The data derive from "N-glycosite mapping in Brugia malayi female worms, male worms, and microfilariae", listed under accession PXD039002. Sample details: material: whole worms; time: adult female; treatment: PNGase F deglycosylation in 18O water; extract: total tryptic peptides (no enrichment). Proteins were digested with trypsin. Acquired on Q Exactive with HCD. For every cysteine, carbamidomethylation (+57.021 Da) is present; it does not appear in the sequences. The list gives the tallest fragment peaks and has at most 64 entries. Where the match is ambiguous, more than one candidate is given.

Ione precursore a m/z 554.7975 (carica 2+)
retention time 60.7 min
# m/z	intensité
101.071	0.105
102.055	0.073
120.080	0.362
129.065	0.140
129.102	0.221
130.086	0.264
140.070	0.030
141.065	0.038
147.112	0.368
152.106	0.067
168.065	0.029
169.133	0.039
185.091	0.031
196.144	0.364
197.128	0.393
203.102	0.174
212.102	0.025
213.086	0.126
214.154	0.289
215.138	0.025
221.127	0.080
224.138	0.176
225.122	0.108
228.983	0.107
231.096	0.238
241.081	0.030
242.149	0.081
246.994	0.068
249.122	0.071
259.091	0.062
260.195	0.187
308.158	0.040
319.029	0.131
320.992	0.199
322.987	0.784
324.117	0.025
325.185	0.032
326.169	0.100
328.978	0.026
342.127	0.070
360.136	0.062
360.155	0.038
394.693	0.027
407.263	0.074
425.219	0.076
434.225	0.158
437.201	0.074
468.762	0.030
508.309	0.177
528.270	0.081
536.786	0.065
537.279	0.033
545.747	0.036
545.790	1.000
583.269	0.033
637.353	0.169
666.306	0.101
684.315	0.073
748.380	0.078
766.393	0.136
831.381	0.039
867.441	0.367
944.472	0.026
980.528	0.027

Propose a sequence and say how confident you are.
QLTEETFLK (confident)

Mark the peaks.
101.071 is a1, 102.055 is E immonium, 120.080 is F immonium, 129.102 is y1-H2O, 130.086 is y1-NH3, 147.112 is y1, 197.128 is internal LT-H2O, 203.102 is internal TE-CO, 213.086 is internal TE-H2O, 214.154 is a2, 215.138 is internal LT, 221.127 is internal TF-CO, 224.138 is b2-H2O, 225.122 is b2-NH3, 231.096 is internal TE, 241.081 is internal EE-H2O, 242.149 is b2, 249.122 is internal TF, 259.091 is internal EE, 260.195 is y2, 325.185 is b3-H2O, 326.169 is b3-NH3, 342.127 is internal TEE-H2O, 360.136 is internal TEE, 407.263 is y3, 425.219 is y7-H2O 2+, 434.225 is y7 2+, 508.309 is y4, 545.790 is parent-H2O 2+, 583.269 is b5-H2O, 637.353 is y5, 684.315 is b6-H2O, 748.380 is y6-H2O, 766.393 is y6, 831.381 is b7-H2O, 867.441 is y7, 944.472 is b8-H2O, 980.528 is y8

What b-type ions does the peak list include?
b2.

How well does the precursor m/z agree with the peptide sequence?
Error -0.7 ppm vs. calculated m/z 554.7979.